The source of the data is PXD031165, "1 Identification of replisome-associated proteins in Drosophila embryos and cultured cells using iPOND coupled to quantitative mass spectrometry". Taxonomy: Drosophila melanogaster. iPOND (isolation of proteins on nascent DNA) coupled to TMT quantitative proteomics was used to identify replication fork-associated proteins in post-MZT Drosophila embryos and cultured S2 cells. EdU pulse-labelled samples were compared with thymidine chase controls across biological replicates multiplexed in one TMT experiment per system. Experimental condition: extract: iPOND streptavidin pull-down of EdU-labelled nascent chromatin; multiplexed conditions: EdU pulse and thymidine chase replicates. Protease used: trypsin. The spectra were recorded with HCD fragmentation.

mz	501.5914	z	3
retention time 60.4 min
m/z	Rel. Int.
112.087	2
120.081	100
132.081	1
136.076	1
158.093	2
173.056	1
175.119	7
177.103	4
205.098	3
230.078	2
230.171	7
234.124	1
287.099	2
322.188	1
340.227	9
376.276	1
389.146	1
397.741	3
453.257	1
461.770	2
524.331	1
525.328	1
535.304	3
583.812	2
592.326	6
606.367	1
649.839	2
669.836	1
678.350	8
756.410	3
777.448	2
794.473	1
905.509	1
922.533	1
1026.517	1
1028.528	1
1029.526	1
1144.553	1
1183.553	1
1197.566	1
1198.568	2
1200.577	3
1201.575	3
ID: FGDNFQDK(tmt)FR
Match probability: 0.99
Theoretical neutral mass: 1501.7517 Da
Mass error: +0.5 ppm
Bonds covered: 9 of 9
Source protein: LD23647p (Dmel\CG5787, Q9VK59)
Taxon: Drosophila melanogaster
Peaks accounted for: 120.081 = immonium F | 340.227 = y3²⁺ | 678.350 = y9²⁺ | 230.171 = whole tag | 175.119 = y1 | 592.326 = y7²⁺ | 177.103 = a2 | 535.304 = y6²⁺ | 205.098 = b2 | 397.741 = y4²⁺ | 649.839 = y8²⁺ | 777.448 = y4-NH3 | 583.812 = y7-NH3²⁺ | 230.078 = internal-DN | 461.770 = y5²⁺ | 158.093 = y1-NH3 | 112.087 = immonium R-NH3 | 287.099 = internal-GDN | 669.836 = y9-NH3²⁺ | 173.056 = internal-GD | 453.257 = y5-NH3²⁺ | 905.509 = y5-NH3 | 922.533 = y5 | 322.188 = y2 | 794.473 = y4